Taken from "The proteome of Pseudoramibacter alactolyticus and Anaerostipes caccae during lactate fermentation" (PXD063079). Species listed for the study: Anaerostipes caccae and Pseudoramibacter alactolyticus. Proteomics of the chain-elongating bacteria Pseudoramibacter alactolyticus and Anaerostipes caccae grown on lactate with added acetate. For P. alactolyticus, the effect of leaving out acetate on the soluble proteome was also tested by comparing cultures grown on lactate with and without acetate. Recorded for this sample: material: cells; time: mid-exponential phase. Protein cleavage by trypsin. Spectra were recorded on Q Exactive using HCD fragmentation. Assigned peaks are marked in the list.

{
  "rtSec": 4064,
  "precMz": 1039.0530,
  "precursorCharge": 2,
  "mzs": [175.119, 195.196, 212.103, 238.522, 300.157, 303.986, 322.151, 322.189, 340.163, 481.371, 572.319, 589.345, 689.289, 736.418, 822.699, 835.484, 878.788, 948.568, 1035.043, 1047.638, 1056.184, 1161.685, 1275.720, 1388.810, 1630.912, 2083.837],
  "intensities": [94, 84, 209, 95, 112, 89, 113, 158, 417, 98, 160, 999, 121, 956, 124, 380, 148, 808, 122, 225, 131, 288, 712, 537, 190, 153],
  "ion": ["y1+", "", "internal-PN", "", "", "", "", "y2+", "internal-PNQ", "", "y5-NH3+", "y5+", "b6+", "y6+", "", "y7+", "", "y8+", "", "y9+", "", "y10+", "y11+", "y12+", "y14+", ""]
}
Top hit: SDFPNQINNVLVFPGIFR, 99%
Precursor error: +5.9 ppm | Intensity explained: 83% | Bond coverage: 11 of 17 | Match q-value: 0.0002 | Protein match: Malic enzyme, NAD binding domain protein (ANACAC_02022, B0MEM7) | Observed mass: 2076.091 Da | Stretches of unproven order: S1-P4, N5-Q6, P14-I16